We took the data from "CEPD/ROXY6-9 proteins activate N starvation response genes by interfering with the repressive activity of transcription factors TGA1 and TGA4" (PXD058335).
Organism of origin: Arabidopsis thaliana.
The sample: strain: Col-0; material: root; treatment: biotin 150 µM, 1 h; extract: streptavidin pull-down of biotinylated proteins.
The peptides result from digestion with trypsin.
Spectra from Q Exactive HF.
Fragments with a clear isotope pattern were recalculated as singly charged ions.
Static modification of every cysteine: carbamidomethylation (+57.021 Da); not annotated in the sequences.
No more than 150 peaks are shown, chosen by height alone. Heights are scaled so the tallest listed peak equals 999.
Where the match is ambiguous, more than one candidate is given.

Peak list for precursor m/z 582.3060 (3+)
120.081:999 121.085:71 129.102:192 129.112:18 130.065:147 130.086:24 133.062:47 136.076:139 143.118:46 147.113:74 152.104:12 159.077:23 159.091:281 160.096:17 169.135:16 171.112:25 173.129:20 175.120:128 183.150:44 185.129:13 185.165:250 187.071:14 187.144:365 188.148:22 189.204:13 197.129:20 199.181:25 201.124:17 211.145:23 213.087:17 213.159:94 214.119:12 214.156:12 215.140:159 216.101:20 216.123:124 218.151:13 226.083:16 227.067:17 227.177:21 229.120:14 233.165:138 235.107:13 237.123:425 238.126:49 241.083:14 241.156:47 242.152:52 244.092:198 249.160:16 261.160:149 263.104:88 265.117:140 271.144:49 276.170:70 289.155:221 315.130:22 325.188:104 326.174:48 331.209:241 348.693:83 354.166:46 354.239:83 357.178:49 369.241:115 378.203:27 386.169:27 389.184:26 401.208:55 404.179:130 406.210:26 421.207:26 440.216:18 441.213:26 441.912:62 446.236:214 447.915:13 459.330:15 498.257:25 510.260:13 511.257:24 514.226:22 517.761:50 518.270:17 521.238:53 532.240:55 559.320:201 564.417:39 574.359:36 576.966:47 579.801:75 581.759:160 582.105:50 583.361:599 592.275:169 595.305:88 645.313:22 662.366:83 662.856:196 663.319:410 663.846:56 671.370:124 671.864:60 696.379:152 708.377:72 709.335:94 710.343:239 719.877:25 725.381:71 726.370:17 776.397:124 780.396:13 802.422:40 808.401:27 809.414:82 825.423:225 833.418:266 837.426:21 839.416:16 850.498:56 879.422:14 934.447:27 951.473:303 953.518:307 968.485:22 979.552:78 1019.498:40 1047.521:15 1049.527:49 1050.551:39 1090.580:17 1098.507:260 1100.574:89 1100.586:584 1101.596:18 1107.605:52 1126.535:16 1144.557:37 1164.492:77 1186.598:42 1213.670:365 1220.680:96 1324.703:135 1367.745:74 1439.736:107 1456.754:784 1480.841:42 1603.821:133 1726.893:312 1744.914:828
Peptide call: [+27.9949]-LFDQIFKEHLDGVR, 0.75
Neutral mass: 1743.896 Da
Ion assignments: 120.081 [F immonium] | 1744.914 [parent] | 1456.754 [y12] | 1100.586 [y9] | 1213.670 [y10] | 953.518 [y8] | 331.209 [y3] | 825.423 [y7] | 289.155 [b2] | 446.236 [y4] | 559.320 [y5] | 244.092 [internal-DQ] | 662.856 [y11-NH3++] | 696.379 [y6] | 261.160 [a2] | 1324.703 [y11-NH3] | 1603.821 [y13] | 404.179 [b3] | 175.120 [y1] | 671.370 [y11++] | 1439.736 [y12-NH3] | 263.104 [internal-FD] | 662.366 [y11-H2O++] | 348.693 [y6++] | 121.085 [F immonium M+1] | 276.170 [internal-FK] | 532.240 [b4] | 242.152 [internal-QI] | 357.178 [internal-DQI] | 271.144 [b2-H2O] | 1049.527 [b8] | 1186.598 [b9] | 802.422 [y13++] | 808.401 [y7-NH3] | 386.169 [b3-H2O] | 719.877 [y12-H2O++] | 514.226 [b4-H2O] | 1101.596 [y9 M+1] | 129.112 [R immonium] | 201.124 [internal-LD-CO] | 229.120 [internal-LD] | 447.915 [y11+++] | 235.107 [internal-FD-CO] | 214.156 [internal-QI-CO]